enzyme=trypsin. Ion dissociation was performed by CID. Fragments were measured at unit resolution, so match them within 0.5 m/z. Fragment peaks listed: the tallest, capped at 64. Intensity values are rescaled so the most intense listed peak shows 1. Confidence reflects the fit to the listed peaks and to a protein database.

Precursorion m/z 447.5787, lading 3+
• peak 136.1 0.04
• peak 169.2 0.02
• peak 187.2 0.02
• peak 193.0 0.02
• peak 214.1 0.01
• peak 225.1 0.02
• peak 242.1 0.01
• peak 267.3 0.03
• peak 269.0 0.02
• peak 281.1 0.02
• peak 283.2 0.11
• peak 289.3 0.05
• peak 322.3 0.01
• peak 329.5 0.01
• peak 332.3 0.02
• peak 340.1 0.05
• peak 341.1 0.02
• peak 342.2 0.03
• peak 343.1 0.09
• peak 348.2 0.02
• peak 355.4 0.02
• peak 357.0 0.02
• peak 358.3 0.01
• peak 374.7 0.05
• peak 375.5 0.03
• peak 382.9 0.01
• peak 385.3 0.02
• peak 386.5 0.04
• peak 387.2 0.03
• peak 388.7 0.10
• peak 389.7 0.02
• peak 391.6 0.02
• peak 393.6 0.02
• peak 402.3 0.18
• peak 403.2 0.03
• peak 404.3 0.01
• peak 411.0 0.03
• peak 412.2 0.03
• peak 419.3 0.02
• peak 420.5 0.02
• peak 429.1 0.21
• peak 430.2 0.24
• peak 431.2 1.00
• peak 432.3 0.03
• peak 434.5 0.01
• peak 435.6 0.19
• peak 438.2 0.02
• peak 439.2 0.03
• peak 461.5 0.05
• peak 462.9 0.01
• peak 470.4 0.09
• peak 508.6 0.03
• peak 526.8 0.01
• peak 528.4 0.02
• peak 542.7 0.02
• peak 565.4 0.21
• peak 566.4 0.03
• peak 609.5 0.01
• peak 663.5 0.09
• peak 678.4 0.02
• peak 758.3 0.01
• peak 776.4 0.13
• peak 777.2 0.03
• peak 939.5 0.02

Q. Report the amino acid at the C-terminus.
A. Residue: arginine (R).

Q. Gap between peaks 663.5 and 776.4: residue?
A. The match is leucine or isoleucine (L/I): gap 112.9, residue mass 113.1.

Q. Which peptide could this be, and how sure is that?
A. VSTFLDIYINR, near certain, 99%

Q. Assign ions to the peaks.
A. {"565.4": "y4", "402.3": "y3", "776.4": "b7", "283.2": "y4++", "388.7": "b7++ or y6-H2O++", "663.5": "b6", "470.4": "b8++", "461.5": "b8-H2O++", "289.3": "y2", "340.1": "y5++", "136.1": "imm Y", "566.4": "y4 isotope", "777.2": "b7 isotope", "403.2": "y3 isotope", "169.2": "b2-H2O", "385.3": "y3-NH3", "678.4": "y5"}

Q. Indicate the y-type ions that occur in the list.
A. y2, y3, y4 and y5.

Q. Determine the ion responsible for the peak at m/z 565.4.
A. m/z 565.4 is identified as y4, representing the last 4 residues (YINR), charge 1+.